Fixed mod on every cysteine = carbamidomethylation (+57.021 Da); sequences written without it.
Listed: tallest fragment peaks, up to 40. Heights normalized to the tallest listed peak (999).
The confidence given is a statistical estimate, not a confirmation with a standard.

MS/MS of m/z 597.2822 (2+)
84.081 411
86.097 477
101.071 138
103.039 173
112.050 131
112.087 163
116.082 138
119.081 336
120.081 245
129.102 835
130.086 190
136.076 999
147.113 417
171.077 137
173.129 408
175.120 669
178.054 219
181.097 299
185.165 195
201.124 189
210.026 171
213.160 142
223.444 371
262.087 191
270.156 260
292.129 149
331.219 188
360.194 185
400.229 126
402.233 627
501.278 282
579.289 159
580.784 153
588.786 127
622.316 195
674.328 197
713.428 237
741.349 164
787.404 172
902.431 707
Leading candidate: YQDLQENQR, very strong
Elemental formula: C49H76N16O19 | Theoretical neutral mass: 1192.5473 Da | Share of listed intensity explained: 32% | Cleavages seen: 4 of 8 | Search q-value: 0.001 | Protein: Dynein heavy chain, cytoplasmic (DYN1, P36022) | Organism: Saccharomyces cerevisiae | Precursor neutral mass: 1192.550 Da
Peaks accounted for: 136.08 [Imm-Y] | 902.43 [y7] | 175.12 [y1] | 86.10 [Imm-L/I] | 674.33 [y5] | 787.40 [y6] | 112.09 [Imm-R-NH3] | 292.13 [b2] | 101.07 [Imm-Q]

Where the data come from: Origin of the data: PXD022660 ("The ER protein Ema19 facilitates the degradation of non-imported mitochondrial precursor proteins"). Organisms in this study: Chlamydomonas reinhardtii and Saccharomyces cerevisiae. Sample conditions: material: cell lysate; medium: full medium with 2% glucose; extract: GFP-Trap co-immunoprecipitation, on-bead tryptic digest. The peptides result from digestion with trypsin. Instrument used: Q Exactive HF. Charge deconvolution was applied to those fragments whose charge was readable.